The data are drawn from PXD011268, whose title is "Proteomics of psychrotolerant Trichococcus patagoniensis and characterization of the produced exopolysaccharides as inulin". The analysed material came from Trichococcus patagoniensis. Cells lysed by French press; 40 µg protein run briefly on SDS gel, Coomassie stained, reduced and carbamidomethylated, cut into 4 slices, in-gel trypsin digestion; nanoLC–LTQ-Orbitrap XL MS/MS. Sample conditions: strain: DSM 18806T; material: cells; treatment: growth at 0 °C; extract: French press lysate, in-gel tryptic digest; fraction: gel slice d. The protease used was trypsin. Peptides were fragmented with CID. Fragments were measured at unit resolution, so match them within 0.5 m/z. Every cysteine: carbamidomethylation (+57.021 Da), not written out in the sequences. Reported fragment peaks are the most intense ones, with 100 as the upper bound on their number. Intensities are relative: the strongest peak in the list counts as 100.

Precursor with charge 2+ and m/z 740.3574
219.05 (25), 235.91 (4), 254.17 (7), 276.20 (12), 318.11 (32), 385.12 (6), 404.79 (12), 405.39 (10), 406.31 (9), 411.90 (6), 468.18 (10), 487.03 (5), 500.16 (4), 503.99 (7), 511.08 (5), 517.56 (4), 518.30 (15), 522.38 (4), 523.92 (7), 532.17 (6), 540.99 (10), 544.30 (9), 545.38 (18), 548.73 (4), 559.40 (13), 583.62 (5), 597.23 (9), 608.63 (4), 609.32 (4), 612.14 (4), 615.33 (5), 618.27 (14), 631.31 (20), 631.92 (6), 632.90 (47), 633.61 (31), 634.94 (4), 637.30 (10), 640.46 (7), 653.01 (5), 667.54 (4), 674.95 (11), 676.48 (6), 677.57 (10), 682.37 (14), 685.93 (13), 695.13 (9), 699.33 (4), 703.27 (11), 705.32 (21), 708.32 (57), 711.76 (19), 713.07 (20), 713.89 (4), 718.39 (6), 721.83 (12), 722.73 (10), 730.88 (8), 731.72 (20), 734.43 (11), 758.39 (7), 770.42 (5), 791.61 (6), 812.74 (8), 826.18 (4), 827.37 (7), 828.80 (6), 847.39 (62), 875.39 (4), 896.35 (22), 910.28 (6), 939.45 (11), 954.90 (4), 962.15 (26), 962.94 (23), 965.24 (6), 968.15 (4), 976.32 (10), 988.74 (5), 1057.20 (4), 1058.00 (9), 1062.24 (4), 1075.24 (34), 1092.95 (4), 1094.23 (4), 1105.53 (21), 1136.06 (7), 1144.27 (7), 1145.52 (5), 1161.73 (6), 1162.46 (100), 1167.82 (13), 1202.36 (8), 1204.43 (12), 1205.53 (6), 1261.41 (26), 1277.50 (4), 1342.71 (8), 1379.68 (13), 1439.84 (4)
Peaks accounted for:
| m/z | ion |
|---|---|
| 276.20 | y2 |
| 405.39 | y3 |
| 518.30 | y4 |
| 734.43 | y6 |
| 847.39 | y7 |
| 976.32 | y8 |
| 1105.53 | y9 |
| 1162.46 | y10 |
| 1261.41 | y11 |
| 631.31 | y11^2 |
| 219.05 | b2 |
| 318.11 | b3 |
| 503.99 | b5 |
| 1075.24 | b10 |
| 1204.43 | b11 |
| 500.16 | y4-H2O |
| 718.39 | a7 |
| 1277.50 | a12 |
| 632.90 | y5 or b6 |
| 1205.53 | b11 M+1 |
Proposed peptide: M[Oxidation]AVGEELTDIETR [secure, 99%]
PTMs: oxidation on M1
Calculated mass: 1478.6923 Da
Intensity explained: 38%
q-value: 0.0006
From protein: FMN dependent NADH:quinone oxidoreductase (azoR, A0A2T5IQF3)
Taxon: Trichococcus patagoniensis
Observed mass: 1478.700 Da